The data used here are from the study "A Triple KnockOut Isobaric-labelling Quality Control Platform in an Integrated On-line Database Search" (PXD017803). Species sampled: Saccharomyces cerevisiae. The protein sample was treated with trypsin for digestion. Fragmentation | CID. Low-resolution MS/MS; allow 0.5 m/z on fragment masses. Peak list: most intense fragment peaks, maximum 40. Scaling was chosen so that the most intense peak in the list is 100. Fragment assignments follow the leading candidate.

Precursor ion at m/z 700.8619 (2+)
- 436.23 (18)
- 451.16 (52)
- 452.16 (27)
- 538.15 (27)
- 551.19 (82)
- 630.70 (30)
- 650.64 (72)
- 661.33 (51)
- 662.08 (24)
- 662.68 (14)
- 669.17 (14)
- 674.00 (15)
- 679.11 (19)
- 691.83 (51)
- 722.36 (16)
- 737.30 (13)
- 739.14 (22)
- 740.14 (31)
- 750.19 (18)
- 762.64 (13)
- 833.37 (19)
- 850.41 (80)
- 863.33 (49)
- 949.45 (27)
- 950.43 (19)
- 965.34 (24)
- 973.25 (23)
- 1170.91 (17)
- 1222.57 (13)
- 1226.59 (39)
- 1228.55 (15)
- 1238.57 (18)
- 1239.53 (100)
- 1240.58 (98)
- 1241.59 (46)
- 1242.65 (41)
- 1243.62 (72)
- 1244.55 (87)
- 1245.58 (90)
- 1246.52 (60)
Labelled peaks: 451.16 [y3], 538.15 [y4], 722.36 [y6], 850.41 [y7], 965.34 [y8], 436.23 [b1], 551.19 [b2], 750.19 [b4], 863.33 [b5], 950.43 [b6], 1226.59 [b8], 833.37 [y7-NH3], 661.33 [b3-H2O], 691.83 [prec-H2O^2]
Ranked matches: {"(itraq8)-MDQAISFER": 0.99}
Calculated mass: 1399.7073 Da
Precursor mass error: +1.4 ppm
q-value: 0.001
Source protein: Uridylate kinase (URA6, P15700)
Location: 109-117
Neutral mass: 1399.709 Da
Order taken from the database: F7-E8